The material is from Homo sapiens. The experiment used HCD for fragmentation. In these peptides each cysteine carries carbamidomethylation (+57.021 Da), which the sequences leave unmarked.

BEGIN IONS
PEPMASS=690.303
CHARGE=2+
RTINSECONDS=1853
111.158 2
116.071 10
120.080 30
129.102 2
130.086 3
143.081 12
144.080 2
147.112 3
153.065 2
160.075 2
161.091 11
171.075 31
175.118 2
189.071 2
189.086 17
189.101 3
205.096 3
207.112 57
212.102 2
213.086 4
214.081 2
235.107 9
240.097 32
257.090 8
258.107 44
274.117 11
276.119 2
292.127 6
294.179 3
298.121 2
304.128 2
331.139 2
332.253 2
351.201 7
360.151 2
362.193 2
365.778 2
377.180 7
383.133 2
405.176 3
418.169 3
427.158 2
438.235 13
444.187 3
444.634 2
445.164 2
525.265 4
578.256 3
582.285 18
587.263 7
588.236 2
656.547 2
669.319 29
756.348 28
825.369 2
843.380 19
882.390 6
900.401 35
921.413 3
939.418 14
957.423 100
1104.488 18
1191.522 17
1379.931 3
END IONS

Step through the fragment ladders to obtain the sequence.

For precursor m/z 690.303 and charge 2+: neutral mass 1378.591 Da.

Start at 19.018 (water plus a proton) and follow the y series from the C-terminus:
y1 147.112: +128.094 = K
y2 294.179: +147.067 = F
y3 351.201: +57.022 = G
y4 438.235: +87.034 = S
y5 525.265: +87.030 = S
y6 582.285: +57.020 = G
y7 669.319: +87.034 = S
y8 756.348: +87.029 = S
y9 843.380: +87.032 = S
y10 900.401: +57.021 = G
y11 957.423: +57.022 = G
y12 1104.488: +147.065 = F
y13 1191.522: +87.034 = S
The gap from the last y ion to the whole peptide (MH+) is 188.08, which corresponds to possibly G + M, or S + T

b ladder, starting at 1.007 for a proton, read from the N-terminus:
b2 189.086: +188.079 = possibly G + M, or S + T
b3 276.119: +87.033 = S

These singly charged ions give only part of the sequence: [gap 188.079]SFGGSSSGSSGFK.

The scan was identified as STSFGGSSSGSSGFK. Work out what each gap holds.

188.079 = ST (calculated 188.080)
Total: 1378.600 Da calculated, 1378.591 Da from the precursor.

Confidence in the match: very strong
Labelled peaks:
120.080 → immonium F
129.102 → y1-H2O
130.086 → y1-NH3
147.112 → y1
161.091 → a2
171.075 → b2-H2O
189.086 → b2
205.096 → internal FG
207.112 → internal SF-CO
235.107 → internal SF
258.107 → b3-H2O
274.117 → internal SFG-H2O
276.119 → b3
292.127 → internal SFG
294.179 → y2
351.201 → y3
405.176 → b4-H2O
438.235 → y4
525.265 → y5
582.285 → y6
587.263 → y13-H2O++
669.319 → y7
756.348 → y8
825.369 → y9-H2O
843.380 → y9
882.390 → y10-H2O
900.401 → y10
939.418 → y11-H2O
957.423 → y11
1104.488 → y12
1191.522 → y13